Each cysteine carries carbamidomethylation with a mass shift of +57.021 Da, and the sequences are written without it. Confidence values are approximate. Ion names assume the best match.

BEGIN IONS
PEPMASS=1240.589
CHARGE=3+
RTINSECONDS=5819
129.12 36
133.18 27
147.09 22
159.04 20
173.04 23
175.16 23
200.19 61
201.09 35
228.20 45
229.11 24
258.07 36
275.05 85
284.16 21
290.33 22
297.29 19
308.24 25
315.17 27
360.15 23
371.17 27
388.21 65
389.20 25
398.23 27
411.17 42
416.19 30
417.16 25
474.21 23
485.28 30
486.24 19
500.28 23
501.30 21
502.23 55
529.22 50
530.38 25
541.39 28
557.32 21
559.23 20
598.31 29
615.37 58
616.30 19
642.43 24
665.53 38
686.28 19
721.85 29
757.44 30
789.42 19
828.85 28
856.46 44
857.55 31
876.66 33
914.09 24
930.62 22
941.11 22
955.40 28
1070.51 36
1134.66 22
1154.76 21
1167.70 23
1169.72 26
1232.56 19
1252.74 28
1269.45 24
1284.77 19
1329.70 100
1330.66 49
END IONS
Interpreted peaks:
mz,ion
1329.70,y13
1330.66,y13 M+1
856.46,b8
665.53,y13^2
1070.51,b10
129.12,a1
876.66,y8
857.55,b8 M+1
757.44,b7
955.40,b9
1169.72,b11
474.21,y4
175.16,y1
686.28,b6
1284.77,b12
789.42,y7
1232.56,y12
Plausible peptides: {"RNEAQSAVVDVDEAETAESFELPGADLSGEELSVR": "90%"}
Modified residues: none
Elemental formula: C155H247N43O63
Theoretical neutral mass: 3718.7446 Da
Share of listed intensity explained: 29%
Bonds covered: 13 of 34
Observed mass: 3718.745 Da
Order not fixed by the main ion series: R1-S6, E13-L22, G24-L27, G29-E31, L32-V34

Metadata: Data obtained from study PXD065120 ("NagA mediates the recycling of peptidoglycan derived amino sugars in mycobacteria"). Sample from Mycolicibacterium smegmatis. Recorded for this sample: material: whole cells; medium: Middlebrook 7H9; time: mid-exponential phase (OD600 0.8); genotype: wild type. Peptides were produced with trypsin as the protease. What were the spectra measured on? Orbitrap Fusion. Fragments were measured at unit resolution, so match them within 0.5 m/z.